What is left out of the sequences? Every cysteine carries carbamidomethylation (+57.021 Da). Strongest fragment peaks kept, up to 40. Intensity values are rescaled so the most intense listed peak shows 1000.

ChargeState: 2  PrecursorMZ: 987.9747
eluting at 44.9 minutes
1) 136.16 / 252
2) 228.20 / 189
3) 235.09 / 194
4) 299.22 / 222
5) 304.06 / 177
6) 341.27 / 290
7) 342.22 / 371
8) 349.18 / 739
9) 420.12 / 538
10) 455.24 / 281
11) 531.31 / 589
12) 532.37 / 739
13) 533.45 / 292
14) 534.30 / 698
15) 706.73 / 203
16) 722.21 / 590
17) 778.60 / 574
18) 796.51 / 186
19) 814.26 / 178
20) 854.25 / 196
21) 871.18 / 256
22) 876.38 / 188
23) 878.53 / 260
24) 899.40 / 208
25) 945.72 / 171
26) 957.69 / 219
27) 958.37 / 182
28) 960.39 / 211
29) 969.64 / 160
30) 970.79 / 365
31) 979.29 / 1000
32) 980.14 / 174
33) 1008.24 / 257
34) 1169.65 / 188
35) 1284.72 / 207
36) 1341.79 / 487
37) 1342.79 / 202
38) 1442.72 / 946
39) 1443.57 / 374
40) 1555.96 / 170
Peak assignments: 304.06 = y(2); 878.53 = y(6); 1169.65 = y(8); 1284.72 = y(9); 1341.79 = y(10); 1442.72 = y(11); 722.21 = y(11)^2+; 1555.96 = y(12); 778.60 = y(12)^2+; 814.26 = y(13)^2+; 871.18 = y(14)^2+; 235.09 = b(2); 349.18 = b(3); 420.12 = b(4); 969.64 = b(9); 979.29 = parent-H2O^2+; 136.16 = Y immonium; 1342.79 = y(10) isotope; 1443.57 = y(11) isotope
Candidate: AYNAITGDYKWEKMER 99%
Modifications: none; Molecular formula: C88H131N23O27S; Calculated mass: 1973.9305 Da; Bond coverage: 10 of 15; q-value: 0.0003; Precursor neutral mass: 1973.935 Da

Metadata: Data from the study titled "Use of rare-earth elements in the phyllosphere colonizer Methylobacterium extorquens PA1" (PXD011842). The sample is from Methylorubrum extorquens PA1. The sample: strain: PA1; material: bacterial cells. Proteins were digested with trypsin. Mass spectrometer Orbitrap Fusion, fragmentation HCD. The fragment scans are low resolution (about ±0.5 m/z).